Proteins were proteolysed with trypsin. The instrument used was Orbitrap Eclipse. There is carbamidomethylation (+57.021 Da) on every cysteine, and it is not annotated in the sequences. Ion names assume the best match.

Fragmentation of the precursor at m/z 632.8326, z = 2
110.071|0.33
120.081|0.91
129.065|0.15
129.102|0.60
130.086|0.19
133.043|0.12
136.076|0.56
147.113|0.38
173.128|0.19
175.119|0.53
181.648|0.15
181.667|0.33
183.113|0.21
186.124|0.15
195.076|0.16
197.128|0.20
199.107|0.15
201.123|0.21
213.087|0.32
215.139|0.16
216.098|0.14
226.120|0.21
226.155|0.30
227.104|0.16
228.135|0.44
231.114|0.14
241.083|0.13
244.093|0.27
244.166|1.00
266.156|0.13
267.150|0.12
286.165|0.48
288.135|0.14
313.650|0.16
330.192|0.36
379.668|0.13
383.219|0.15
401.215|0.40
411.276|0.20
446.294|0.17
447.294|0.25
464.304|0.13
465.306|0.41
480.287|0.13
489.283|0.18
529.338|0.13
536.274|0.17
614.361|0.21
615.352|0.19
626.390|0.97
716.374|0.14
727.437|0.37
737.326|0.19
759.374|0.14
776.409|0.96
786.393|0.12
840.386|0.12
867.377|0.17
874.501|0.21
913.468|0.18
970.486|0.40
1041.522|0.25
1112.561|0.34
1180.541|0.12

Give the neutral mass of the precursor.
From (m/z − 1.00728) × 2 we get 1263.651 Da.

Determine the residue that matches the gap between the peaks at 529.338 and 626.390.
Difference 97.052, in line with proline (P) (residue mass 97.053).

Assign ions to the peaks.
147.113 is y1 | 529.338 is y5 | 626.390 is y6 | 727.437 is y7 | 874.501 is y8 | 244.093 is b3 | 129.102 is y1-H2O | 130.086 is y1-NH3 | 216.098 is a3 | 120.081 is F immonium

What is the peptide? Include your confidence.
GGEFFTPPSVVK
Reliability: confident
Alternative assignments: none
Probably co-isolated: LNVNGSSLAAGHPFAATGGR (3+, m/z 632.99): 175.119 is y1 | 228.135 is b2 | 776.409 is y8 | 913.468 is y9 | 970.486 is y10 | 1041.522 is y11 | 1112.561 is y12